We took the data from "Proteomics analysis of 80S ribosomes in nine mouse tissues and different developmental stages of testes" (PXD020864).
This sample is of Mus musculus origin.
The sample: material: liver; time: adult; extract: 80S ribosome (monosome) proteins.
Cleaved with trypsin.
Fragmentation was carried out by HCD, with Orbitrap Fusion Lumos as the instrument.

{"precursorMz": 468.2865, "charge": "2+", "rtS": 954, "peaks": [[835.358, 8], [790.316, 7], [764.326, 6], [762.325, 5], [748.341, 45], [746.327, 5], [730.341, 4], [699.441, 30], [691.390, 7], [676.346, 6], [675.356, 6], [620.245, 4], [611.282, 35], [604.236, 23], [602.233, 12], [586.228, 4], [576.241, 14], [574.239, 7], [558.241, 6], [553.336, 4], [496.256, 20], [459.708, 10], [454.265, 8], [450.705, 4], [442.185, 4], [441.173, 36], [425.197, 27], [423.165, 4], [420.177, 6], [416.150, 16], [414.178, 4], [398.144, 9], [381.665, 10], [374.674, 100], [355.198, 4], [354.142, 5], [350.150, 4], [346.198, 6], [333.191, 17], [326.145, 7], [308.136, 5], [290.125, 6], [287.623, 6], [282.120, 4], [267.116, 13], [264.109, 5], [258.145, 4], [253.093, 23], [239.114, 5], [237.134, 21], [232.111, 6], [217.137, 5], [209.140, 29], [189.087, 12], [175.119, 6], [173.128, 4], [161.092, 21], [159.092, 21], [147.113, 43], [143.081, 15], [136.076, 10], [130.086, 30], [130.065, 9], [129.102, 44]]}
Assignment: HVPSGIVVK [0.90]
Modifications: none | Elemental formula: C43H74N12O11 | Calculated mass: 934.5600 Da | Bond coverage: 2 of 8 | From protein: Mitochondrial translation release factor in rescue (Mtrfr, Q80VP5) | Neutral mass: 934.558 Da
Assigned peaks:
129.102  y1-18
130.086  y1-17
147.113  y1
209.140  a2
237.134  b2
699.441  y7
Probably mixed in: STHDYWK (2+), giving b2 189.087, b3 326.145, y2 333.191, b4 441.173, y3 496.256, b5 604.236, y4 611.282, y5 748.341, b6 790.316